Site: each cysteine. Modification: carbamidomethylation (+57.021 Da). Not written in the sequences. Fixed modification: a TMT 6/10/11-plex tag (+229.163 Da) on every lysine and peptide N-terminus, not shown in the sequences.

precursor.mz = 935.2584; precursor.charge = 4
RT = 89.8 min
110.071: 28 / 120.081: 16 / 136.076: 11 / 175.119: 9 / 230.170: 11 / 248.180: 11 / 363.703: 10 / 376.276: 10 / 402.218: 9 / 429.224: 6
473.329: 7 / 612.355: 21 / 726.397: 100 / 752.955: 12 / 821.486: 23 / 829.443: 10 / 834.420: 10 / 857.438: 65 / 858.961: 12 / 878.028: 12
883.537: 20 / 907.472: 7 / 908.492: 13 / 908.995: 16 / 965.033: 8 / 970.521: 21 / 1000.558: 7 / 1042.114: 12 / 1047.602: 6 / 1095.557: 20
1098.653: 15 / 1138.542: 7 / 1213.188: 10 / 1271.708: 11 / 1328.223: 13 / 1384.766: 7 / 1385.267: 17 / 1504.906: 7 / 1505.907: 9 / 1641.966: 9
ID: DGPLNMILDDGGDLTNLIHTKYPQLLSGIR (very likely, 90%)
Modified residues: only the fixed ones
Calculated mass: 3737.0228 Da
Intensity explained: 72%
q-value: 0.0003
Measured neutral mass: 3737.004 Da
Stretches of unproven order: D1-G2, P3-L4, G11-D13, T15-L17, T20-Y22, P23-I29
Ions assigned: Imm-H 110.07; Imm-Y 136.08; y1 175.12; intact tag 230.17; b2 402.22; b4 612.36; b5 726.40; y11^2 752.96; y12^2 821.49; a6 829.44; b6 857.44; y13^2 878.03; y8 883.54; b7 970.52; y16^2 1042.11; y17^2 1098.65; y20^2 1213.19; y22^2 1328.22; y23^2 1384.77; y23^2 13C 1385.27; y11 1504.91; y11 13C 1505.91; y12 1641.97

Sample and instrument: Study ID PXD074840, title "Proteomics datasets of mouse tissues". The sample originates from Mus musculus. Experimental condition: strain: C57BL/6N; sex: male and female mixed in TMT set. The digesting enzyme was trypsin. Instrument used: Orbitrap Exploris 240. Fragmentation used: HCD.